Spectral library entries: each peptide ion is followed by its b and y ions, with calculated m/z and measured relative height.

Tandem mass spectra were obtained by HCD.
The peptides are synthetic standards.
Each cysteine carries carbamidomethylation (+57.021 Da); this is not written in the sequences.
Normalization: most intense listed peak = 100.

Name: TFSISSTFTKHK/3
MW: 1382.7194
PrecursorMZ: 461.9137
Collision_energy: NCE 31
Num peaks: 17
147.113 73 y1
249.123 50 b2
284.172 39 y2
336.155 7 b3
381.219 11 y6²⁺
412.267 13 y3
424.735 14 y7²⁺
468.251 68 y8²⁺
513.314 24 y4
524.793 24 y9²⁺
568.309 82 y10²⁺
641.843 10 y11²⁺
660.383 34 y5
724.351 12 b7
761.430 35 y6
848.462 32 y7
935.495 100 y8

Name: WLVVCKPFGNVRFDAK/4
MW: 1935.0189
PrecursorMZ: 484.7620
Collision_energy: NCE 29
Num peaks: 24
147.113 19 y1
218.150 75 y2
300.171 22 b2
384.205 14 y10³⁺
399.239 5 b3
453.743 3 y8²⁺
480.245 19 y4
480.247 19 y12³⁺
498.307 3 b4
513.270 29 y13³⁺
527.277 9 y9²⁺
546.292 71 y14³⁺
575.804 100 y10²⁺
583.987 40 y15³⁺
597.312 2 b15³⁺
636.346 2 y5
639.851 21 y11²⁺
719.867 43 y12²⁺
769.401 35 y13²⁺
802.432 3 b13²⁺
818.935 3 y14²⁺
906.479 6 y8
1053.548 4 y9
1150.600 15 y10

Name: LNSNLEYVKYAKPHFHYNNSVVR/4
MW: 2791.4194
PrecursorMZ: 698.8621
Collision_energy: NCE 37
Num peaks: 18
175.119 41 y1
228.134 61 b2
315.166 25 b3
568.286 20 y9²⁺
636.815 18 y10²⁺
685.342 100 y11²⁺
688.374 28 y6
749.389 21 y12²⁺
784.908 22 y13²⁺
851.437 68 y7
866.439 45 y14²⁺
930.487 45 y15²⁺
980.021 20 y16²⁺
988.496 72 y8
1061.553 30 y17²⁺
1061.563 30 b9
1135.564 55 y9
1369.676 88 y11

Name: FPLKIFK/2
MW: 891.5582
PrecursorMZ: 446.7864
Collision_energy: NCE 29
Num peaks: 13
147.113 10 y1
245.128 8 b2
294.181 8 y2
300.199 1 b5²⁺
324.726 2 y5²⁺
358.213 2 b3
373.252 100 y6²⁺
407.265 9 y3
486.307 3 b4
535.360 14 y4
599.392 8 b5
648.444 29 y5
745.497 35 y6

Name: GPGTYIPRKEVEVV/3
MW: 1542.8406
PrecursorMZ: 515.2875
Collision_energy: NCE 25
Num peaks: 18
118.086 11 y1
155.081 17 b2
212.103 4 b3
217.155 6 y2
313.151 5 b4
346.197 1 y3
478.282 3 y8²⁺
534.824 3 y9²⁺
550.298 1 b10²⁺
589.298 2 b6
599.833 2 b11²⁺
616.356 16 y10²⁺
664.354 9 b12²⁺
666.880 10 y11²⁺
695.390 100 y12²⁺
713.888 14 b13²⁺
743.917 2 y13²⁺
955.557 2 y8

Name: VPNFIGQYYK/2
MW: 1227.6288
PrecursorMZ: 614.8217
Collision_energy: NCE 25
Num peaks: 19
147.113 2 y1
197.128 5 b2
310.176 2 y2
311.171 2 b3
458.240 3 b4
473.239 1 y3
516.761 1 y8²⁺
565.287 100 y9²⁺
571.324 3 b5
601.298 1 y4
628.345 1 b6
658.320 14 y5
756.404 1 b7
771.404 12 y6
918.472 9 y7
919.467 3 b8
1032.515 17 y8
1082.531 1 b9
1129.568 6 y9

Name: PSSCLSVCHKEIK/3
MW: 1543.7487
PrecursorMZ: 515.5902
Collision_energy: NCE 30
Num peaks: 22
147.113 54 y1
185.092 21 b2
260.197 30 y2
272.124 3 b3
389.239 5 y3
407.716 4 y6²⁺
432.155 4 b4
500.766 10 y8²⁺
517.334 10 y4
557.308 9 y9²⁺
578.766 8 b10²⁺
632.271 9 b6
637.323 16 y10²⁺
643.287 24 b11²⁺
654.393 13 y5
680.839 48 y11²⁺
699.829 10 b12²⁺
724.355 100 y12²⁺
814.424 24 y6
913.492 10 y7
1000.524 21 y8
1113.609 4 y9

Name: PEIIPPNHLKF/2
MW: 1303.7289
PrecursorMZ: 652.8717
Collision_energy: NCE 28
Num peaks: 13
227.103 52 b2
294.181 5 y2
340.187 76 b3
426.740 2 y7²⁺
449.743 3 b8²⁺
453.271 15 b4
544.324 3 y4
570.332 2 b10²⁺
755.420 6 y6
852.473 100 y7
898.478 2 b8
965.557 12 y8
1078.641 7 y9

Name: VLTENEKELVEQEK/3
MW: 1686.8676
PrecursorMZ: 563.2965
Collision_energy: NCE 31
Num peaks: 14
147.113 23 y1
213.160 18 b2
276.155 5 y2
404.214 9 y3
533.257 8 y4
557.293 10 b5
623.320 14 y10²⁺
632.325 8 y5
642.838 4 b11²⁺
687.841 11 y11²⁺
738.365 100 y12²⁺
745.409 5 y6
794.907 30 y13²⁺
874.452 6 y7

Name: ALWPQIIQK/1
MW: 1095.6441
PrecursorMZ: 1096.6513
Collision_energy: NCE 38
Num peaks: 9
147.113 19 y1
185.128 40 b2
275.171 69 y2
371.208 76 b3
388.255 93 y3
468.261 45 b4
501.340 47 y4
709.403 24 b6
726.451 100 y6

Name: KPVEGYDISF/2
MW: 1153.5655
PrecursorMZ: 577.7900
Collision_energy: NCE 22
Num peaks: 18
166.086 63 y1
226.155 1 b2
253.118 100 y2
325.223 3 b3
366.202 2 y3
395.193 3 b7²⁺
451.735 6 b8²⁺
454.266 3 b4
495.251 25 b9²⁺
511.287 1 b5
644.293 1 y5
674.351 4 b6
701.314 1 y6
789.378 19 b7
830.357 1 y7
902.462 81 b8
929.425 1 y8
989.494 46 b9

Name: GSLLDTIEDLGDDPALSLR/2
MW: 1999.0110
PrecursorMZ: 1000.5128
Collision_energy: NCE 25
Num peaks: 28
175.119 9 y1
258.145 18 b3
288.203 10 y2
371.229 14 b4
375.235 37 y3
486.256 15 b5
488.319 10 y4
587.304 26 b6
656.409 57 y6
700.388 25 b7
771.436 21 y7
829.430 10 b8
871.944 4 y16²⁺
886.463 20 y8
928.486 3 y17²⁺
943.484 100 y9
1056.568 28 y10
1057.541 31 b10
1114.563 3 b11
1171.595 37 y11
1229.590 4 b12
1300.638 74 y12
1344.617 6 b13
1413.722 20 y13
1512.706 2 b15
1514.770 18 y14
1625.791 4 b16
1629.797 17 y15

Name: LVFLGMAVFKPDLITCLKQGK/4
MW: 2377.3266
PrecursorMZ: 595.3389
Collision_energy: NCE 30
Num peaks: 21
147.113 22 y1
204.134 21 y2
213.160 67 b2
332.193 13 y3
360.228 13 b3
530.813 9 y9²⁺
617.007 12 y16³⁺
636.014 68 y17³⁺
636.853 18 y11²⁺
673.709 28 y18³⁺
700.900 20 y12²⁺
722.732 50 y19³⁺
733.403 20 y6
774.434 41 y13²⁺
823.969 33 y14²⁺
834.450 25 y7
859.487 43 y15²⁺
925.007 14 y16²⁺
953.518 100 y17²⁺
1010.060 15 y18²⁺
1272.698 17 y11